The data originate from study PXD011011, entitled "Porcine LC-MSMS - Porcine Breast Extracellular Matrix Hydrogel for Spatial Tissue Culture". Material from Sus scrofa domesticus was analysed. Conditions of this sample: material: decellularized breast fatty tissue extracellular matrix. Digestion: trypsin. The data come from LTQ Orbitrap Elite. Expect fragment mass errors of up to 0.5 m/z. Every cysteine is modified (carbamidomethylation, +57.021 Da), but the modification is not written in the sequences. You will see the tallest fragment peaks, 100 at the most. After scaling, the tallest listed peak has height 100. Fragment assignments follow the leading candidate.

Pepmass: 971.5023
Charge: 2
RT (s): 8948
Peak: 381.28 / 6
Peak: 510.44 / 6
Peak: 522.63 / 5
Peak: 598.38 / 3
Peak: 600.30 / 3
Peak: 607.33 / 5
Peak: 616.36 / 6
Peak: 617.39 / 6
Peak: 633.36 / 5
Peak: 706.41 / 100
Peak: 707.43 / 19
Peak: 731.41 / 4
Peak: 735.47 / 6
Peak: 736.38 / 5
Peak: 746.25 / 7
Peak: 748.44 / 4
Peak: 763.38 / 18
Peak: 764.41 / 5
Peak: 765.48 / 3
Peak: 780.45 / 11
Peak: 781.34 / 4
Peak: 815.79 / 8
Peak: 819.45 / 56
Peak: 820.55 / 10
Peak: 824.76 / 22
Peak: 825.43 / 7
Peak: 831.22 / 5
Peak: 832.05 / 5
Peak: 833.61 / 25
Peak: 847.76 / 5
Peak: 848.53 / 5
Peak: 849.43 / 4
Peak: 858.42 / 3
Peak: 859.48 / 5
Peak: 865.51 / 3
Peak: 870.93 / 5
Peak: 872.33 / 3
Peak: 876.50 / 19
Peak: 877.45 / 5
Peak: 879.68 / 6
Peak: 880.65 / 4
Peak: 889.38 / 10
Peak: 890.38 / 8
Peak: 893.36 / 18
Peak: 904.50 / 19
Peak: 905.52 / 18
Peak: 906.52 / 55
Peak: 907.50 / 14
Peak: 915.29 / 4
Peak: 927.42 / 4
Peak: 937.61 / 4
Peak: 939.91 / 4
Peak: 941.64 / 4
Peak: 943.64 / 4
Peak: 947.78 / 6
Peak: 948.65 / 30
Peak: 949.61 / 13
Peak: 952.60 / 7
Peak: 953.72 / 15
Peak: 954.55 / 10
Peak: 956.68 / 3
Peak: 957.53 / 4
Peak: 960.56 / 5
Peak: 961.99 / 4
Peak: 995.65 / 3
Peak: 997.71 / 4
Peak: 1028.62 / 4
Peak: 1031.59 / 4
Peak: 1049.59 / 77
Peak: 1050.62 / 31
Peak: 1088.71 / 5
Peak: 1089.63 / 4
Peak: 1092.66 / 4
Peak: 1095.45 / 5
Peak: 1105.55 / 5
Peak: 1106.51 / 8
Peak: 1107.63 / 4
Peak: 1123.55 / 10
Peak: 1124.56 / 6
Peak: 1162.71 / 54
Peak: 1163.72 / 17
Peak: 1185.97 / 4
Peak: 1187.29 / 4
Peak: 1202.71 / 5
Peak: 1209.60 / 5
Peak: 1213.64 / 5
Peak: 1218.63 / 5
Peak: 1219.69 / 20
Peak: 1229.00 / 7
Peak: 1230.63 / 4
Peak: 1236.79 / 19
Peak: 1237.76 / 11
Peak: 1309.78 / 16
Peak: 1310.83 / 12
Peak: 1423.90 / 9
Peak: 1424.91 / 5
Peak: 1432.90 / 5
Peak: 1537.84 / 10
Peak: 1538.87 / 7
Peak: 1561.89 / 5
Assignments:
- y3, 381.28
- y4, 510.44
- b5-NH3, 616.36
- b5, 633.36
- y6, 706.41
- y6 isotope, 707.43
- b6-NH3, 763.38
- b6-NH3 isotope, 764.41
- b6, 780.45
- b6 isotope, 781.34
- y7, 819.45
- y7 isotope, 820.55
- y14++, 833.61
- a7, 865.51
- b7-NH3, 876.50
- b7-NH3 isotope, 877.45
- y8, 948.65
- y8 isotope, 949.61
- y9-H2O, 1031.59
- y9, 1049.59
- y9 isotope, 1050.62
- b9-H2O, 1105.55
- b9-NH3, 1106.51
- b9-NH3 isotope, 1107.63
- b9, 1123.55
- b9 isotope, 1124.56
- y10, 1162.71
- y10 isotope, 1163.72
- b10-H2O, 1218.63
- b10-NH3, 1219.69
- b10, 1236.79
- b10 isotope, 1237.76
- y11, 1309.78
- y11 isotope, 1310.83
- y12, 1423.90
- y12 isotope, 1424.91
- b12, 1432.90
- y13, 1537.84
- y13 isotope, 1538.87
- b13, 1561.89
ID: YLQNNFITELPVESFK
Estimated confidence: almost certain, 99%
Other contenders: none
Molecular formula: C91H136N20O27; Monoisotopic mass: 1940.9884 Da; Precursor mass error: +0.9 ppm; Protein: Proline and arginine rich end leucine rich repeat protein (PRELP, A0A8D0N186); Protein positions: 150-165; Taxon: Sus scrofa; Neutral mass: 1940.990 Da; Cleavage: one end was not made by the enzyme